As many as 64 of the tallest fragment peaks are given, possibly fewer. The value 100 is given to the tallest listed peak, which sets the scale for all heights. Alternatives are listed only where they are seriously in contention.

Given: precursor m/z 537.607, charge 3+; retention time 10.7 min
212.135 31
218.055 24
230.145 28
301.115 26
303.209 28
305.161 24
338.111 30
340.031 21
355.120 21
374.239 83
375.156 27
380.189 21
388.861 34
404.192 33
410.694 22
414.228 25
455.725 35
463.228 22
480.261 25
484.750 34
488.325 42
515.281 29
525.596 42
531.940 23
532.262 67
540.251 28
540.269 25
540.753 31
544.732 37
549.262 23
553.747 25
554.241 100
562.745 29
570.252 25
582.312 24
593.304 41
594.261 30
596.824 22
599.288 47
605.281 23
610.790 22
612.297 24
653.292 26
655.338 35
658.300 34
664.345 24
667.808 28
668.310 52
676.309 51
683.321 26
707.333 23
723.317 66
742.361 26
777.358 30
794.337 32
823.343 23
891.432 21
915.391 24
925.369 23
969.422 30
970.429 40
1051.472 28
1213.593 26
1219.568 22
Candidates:
#1 EGVKTENNDHINLK | 0.90
Molecular formula: C67H111N21O25
Monoisotopic mass: 1609.8060 Da
Intensity explained: 30%
Measured neutral mass: 1609.799 Da
What each peak is: {"y3": 374.239, "b4": 414.228, "b5": 515.281, "p-NH3(3+)": 531.940, "y9-NH3(2+)": 540.251, "y9-NH3(2+) M+1": 540.753, "b10-H2O(2+)": 553.747, "b10-NH3(2+)": 554.241, "b10(2+)": 562.745, "y10(2+)": 599.288, "b11-NH3(2+)": 610.790, "b12-NH3(2+)": 667.808, "b12(2+)": 676.309, "b9-H2O": 969.422, "b9-NH3": 970.429, "b11-H2O": 1219.568}

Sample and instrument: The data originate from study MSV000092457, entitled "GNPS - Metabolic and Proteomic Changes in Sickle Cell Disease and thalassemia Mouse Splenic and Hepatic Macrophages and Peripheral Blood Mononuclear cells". organism=Mus musculus. Sample details: material: spleen macrophages; health: beta-thalassemia; genotype: Hbbth3/+ (heterozygous beta1/beta2 globin deletion). The digestion used trypsin. The peptides were measured on timsTOF Pro 2.